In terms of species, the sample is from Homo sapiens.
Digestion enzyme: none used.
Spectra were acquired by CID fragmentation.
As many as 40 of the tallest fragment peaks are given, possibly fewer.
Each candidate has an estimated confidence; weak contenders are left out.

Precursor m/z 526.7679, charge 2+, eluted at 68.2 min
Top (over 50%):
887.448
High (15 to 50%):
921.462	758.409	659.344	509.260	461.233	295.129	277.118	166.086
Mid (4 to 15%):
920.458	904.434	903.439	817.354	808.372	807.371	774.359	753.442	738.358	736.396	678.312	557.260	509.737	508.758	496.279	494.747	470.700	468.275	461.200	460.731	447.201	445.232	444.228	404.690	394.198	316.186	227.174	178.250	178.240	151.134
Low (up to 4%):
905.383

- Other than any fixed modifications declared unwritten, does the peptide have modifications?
  No reportable modification.

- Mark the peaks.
  166.086: y1; 277.118: y2-H2O; 295.129: y2; 394.198: y3; 496.279: b5; 557.260: y4; 659.344: b6; 758.409: b7; 887.448: b8

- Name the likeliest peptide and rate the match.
  PDLAVYVEF, 85%; alternatively other, 15%

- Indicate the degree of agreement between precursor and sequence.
  Theory gives m/z 526.7686; the error is then -1.3 ppm.

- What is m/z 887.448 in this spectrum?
  The identity of the m/z 887.448 peak is b8: the first 8 residues (PDLAVYVE), charge 1+.

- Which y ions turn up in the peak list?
  y1, y2, y3 and y4.